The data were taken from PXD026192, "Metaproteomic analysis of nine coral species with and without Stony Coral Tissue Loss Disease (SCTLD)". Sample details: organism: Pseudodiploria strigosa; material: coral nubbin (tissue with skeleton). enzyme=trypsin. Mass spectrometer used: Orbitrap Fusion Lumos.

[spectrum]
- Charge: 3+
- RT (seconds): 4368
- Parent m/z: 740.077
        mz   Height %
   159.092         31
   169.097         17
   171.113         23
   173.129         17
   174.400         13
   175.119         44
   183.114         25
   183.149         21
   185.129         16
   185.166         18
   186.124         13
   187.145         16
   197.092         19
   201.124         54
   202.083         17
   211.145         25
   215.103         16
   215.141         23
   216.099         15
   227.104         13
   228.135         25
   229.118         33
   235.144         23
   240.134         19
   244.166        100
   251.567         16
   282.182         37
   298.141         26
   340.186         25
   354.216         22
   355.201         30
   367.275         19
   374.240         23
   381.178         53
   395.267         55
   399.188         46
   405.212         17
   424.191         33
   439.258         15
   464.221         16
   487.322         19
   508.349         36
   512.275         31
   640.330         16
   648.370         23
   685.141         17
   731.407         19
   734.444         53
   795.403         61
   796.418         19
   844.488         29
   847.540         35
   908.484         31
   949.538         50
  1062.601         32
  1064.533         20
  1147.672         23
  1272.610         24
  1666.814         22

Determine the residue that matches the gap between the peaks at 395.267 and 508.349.
Subtraction gives 113.082, which matches the residue mass of leucine or isoleucine (L/I) (113.084).

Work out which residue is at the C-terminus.
Lysine, i.e. K.

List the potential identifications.
LPLALPELVSNYM[Oxidation]LYLQPK, 0.95

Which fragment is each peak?
a2 (183.149); b2 (211.145); y2 (244.166); int. PLA (282.182); int. LPE (340.186); y3-H2O (354.216); y3-NH3 (355.201); b4 (395.267); int. YLQ (405.212); int. YM[Oxidation]L (424.191); int. PELV (439.258); b5 (508.349); int. PELVSN (640.330); y5 (648.370); b7 (734.444); y7-CH4SO (844.488); b8 (847.540); y7 (908.484); b11 (1147.672); y10 (1272.610)

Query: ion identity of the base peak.
The peak at m/z 244.166 is the ion y2, which here means the last 2 residues (PK), charge 1+.

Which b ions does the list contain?
b2, b4, b5, b7, b8 and b11.

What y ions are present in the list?
y2, y5, y7 and y10.

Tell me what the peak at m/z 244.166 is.
m/z 244.166 = y2; the last 2 residues (PK), charge 1+.